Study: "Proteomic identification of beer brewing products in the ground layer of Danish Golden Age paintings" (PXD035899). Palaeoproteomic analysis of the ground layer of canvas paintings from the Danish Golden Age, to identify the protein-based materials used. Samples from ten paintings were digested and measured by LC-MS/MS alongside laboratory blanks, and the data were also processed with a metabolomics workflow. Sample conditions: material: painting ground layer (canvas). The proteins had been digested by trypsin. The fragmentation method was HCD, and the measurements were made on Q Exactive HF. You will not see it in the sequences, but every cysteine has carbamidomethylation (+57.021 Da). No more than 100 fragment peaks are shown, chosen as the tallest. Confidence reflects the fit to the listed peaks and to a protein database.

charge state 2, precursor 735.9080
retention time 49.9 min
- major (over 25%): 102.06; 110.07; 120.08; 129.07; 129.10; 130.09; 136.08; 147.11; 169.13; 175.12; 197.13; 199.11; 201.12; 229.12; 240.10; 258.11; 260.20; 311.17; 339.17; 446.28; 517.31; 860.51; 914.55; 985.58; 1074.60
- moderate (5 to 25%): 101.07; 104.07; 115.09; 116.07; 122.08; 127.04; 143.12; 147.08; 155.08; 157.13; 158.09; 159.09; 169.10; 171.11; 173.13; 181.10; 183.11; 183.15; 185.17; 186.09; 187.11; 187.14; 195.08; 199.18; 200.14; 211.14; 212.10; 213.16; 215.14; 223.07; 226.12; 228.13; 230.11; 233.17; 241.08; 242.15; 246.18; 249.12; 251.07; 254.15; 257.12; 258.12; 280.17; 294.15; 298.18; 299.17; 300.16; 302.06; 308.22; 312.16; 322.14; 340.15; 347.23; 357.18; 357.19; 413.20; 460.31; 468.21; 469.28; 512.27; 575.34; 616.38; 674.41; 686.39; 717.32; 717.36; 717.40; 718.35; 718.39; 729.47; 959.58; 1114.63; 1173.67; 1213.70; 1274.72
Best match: EQVEAGQIVAWLK
Estimated probability: 0.99
Modifications: none | Formula: C67H107N17O20 | Matched intensity: 37% | Bonds covered: 10 of 12 | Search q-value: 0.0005 | Precursor neutral mass: 1469.801 Da | Order taken from the database: E1-Q2, G6-Q7
Peak assignments:
* 101.07 = imm(Q)
* 102.06 = a1
* 129.10 = y1-H2O
* 130.09 = y1-NH3
* 147.11 = y1
* 159.09 = imm(W)
* 230.11 = a2
* 240.10 = b2-H2O
* 241.08 = b2-NH3
* 257.12 = internal AGQ
* 258.11 = b2
* 260.20 = y2
* 299.17 = internal GQI
* 300.16 = internal VEA
* 339.17 = b3-H2O
* 340.15 = b3-NH3
* 357.18 = b3
* 357.19 = internal VAW
* 446.28 = y3
* 468.21 = b4-H2O
* 517.31 = y4
* 616.38 = y5
* 729.47 = y6
* 914.55 = y8
* 985.58 = y9
* 1114.63 = y10
* 1213.70 = y11